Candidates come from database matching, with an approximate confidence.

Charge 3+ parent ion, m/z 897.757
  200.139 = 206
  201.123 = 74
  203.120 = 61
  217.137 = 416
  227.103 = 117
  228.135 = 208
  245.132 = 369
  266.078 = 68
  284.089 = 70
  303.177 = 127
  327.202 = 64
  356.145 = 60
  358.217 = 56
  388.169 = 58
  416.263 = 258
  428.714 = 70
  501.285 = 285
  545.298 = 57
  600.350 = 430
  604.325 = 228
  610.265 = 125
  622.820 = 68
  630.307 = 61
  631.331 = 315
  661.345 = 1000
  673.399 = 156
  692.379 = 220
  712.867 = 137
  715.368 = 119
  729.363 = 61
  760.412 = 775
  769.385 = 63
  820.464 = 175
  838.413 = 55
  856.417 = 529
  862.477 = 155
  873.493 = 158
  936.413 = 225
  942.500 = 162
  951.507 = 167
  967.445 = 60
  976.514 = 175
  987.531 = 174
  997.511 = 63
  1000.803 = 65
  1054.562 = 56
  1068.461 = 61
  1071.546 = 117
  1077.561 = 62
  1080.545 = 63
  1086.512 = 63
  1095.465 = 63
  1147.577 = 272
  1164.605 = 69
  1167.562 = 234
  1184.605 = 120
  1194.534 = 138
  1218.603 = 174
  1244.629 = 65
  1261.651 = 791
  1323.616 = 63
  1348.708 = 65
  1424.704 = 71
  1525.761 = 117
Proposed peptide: FSDELAC(cam)IMVTYPSTNGIFEAGIR, probability 90%
Share of listed intensity explained: 27%
Bond coverage: 11 of 23
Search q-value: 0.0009
Protein: glycine dehydrogenase (aminomethyl-transferring) (NEMVEDRAFT_v1g173380, A7SR35)
Residues: 241-264
Neutral mass: 2690.249 Da
Stretches of unproven order: F1-I8, M9-V10, G17-I18, A21-R24
Fragment annotation: y12 (1261.651) | y12^2 (631.331) | y11-NH3 (1147.577) | y4 (416.263) | b8 (936.413) | y6 (692.379) | y9 (976.514) | y8 (862.477) | y13^2 (712.867) | y14 (1525.761) | y13 (1424.704) | y11 (1164.605) | y12-NH3^2 (622.820) | y12-NH3 (1244.629) | y10 (1077.561) | y5 (545.298)

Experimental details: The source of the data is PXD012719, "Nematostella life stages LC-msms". The specimen is from Nematostella vectensis. Proteins were proteolysed with trypsin. Measured on Q Exactive (HCD).